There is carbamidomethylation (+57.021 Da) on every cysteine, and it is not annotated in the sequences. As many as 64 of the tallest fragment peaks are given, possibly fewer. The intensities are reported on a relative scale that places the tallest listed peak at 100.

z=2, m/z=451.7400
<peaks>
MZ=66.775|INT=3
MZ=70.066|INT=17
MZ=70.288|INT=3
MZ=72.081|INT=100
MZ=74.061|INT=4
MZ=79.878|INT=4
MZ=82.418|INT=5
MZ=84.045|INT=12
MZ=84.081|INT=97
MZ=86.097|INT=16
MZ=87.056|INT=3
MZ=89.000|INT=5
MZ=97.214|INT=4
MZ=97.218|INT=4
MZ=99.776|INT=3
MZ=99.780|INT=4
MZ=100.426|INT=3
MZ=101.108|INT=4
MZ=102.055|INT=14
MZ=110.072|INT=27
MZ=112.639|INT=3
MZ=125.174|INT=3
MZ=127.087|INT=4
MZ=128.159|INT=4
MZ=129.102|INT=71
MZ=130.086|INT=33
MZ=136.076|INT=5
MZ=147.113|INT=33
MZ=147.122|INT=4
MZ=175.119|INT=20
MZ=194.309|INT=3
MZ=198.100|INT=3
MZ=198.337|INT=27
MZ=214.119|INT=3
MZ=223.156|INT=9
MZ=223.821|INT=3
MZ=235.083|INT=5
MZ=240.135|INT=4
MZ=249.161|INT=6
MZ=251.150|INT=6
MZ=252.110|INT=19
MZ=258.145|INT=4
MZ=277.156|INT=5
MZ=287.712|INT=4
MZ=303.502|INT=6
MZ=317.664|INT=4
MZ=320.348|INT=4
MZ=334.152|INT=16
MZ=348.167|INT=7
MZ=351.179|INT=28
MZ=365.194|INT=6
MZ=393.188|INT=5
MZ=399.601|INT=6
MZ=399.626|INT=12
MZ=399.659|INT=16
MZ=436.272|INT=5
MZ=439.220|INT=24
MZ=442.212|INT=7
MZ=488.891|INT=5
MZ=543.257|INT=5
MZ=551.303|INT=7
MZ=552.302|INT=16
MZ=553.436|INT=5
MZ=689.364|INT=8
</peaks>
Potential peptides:
#1 VNHIYEK, 0.90
Modifications: none
Chemical formula: C41H63N11O12
Calculated monoisotopic mass: 901.4658 Da
Mass error: -0.4 ppm
Explained intensity: 65%
Backbone bonds with an ion: 4 of 6
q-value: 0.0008
Protein's organism: Schistosoma mansoni
Order not fixed by the main ion series: V1-N2, Y5-E6
What each peak is: 72.081 [imm V], 84.045 [imm E-H2O], 84.081 [imm K-NH3], 86.097 [imm L/I], 87.056 [imm N], 101.108 [imm K], 102.055 [imm E], 110.072 [imm H], 129.102 [y1-H2O+], 130.086 [y1-NH3+], 136.076 [imm Y], 147.113 [y1+], 214.119 [b2+], 258.145 [y2-H2O+], 334.152 [b3-NH3+], 351.179 [b3+], 365.194 [internal NHI], 439.220 [y3+], 543.257 [internal HIYE], 552.302 [y4+], 689.364 [y5+]

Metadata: The biological material was derived from Schistosoma mansoni. Experimental condition: material: esophageal fragment; time: adult, 45 days after mouse infection. enzyme=trypsin.